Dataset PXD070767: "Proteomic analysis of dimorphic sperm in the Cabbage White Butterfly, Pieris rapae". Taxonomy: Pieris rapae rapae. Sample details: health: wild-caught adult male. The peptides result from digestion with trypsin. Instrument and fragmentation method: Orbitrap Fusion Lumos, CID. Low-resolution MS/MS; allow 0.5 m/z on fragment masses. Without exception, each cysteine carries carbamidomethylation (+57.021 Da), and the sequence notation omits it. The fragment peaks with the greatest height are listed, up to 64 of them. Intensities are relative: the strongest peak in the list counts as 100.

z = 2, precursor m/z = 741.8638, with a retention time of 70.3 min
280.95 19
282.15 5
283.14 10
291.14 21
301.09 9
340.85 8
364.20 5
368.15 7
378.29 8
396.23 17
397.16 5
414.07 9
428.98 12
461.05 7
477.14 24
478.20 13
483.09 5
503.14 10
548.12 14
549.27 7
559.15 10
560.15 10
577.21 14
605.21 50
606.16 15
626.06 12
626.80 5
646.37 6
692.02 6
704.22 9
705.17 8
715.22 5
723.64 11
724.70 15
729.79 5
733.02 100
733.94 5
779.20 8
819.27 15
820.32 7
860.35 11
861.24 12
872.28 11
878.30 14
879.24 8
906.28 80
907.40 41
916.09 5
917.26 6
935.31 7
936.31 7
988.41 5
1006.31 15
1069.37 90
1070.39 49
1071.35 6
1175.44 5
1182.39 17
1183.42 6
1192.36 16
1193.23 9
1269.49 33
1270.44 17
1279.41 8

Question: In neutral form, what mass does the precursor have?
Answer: 1481.713 Da, found by subtracting 1.00728 from the m/z and multiplying the difference by 2.

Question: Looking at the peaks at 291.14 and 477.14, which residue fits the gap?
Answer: The match is tryptophan (W): gap 186.00, residue mass 186.08.

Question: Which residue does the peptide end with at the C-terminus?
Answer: Lysine, i.e. K.

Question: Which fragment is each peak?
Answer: y3 291.14; y4 477.14; y5 548.12; y6 605.21; y7 704.22; y8 819.27; y9 906.28; y10 1069.37; y11 1182.39; y12 1269.49; b3 301.09; b4 414.07; b5 577.21; b7 779.20; b8 878.30; b9 935.31; b10 1006.31; b11 1192.36; b12 1279.41; b3-H2O 283.14; b4-H2O 396.23; b5-H2O 559.15; b5-NH3 560.15; b8-H2O 860.35; b8-NH3 861.24; b9-H2O 917.26; b10-H2O 988.41; b11-NH3 1175.44; prec-H2O 2+ 733.02; y6 isotope 606.16; y8 isotope 820.32; b8 isotope 879.24; y9 isotope 907.40; y10 isotope 1070.39; y11 isotope 1183.42; b11 isotope 1193.23; y12 isotope 1270.44

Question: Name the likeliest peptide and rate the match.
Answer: VNSLYSDVGAWSGK
Confidence: secure

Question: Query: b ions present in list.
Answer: b3, b4, b5, b7, b8, b9, b10, b11 and b12.

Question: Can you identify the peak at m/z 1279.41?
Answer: The signal at m/z 1279.41 is annotated b12: the first 12 residues (VNSLYSDVGAWS), charge 1+.

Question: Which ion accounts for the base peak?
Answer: The signal at m/z 733.02 is annotated prec-H2O 2+: the whole peptide after loss of water.

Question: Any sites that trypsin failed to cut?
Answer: No, none.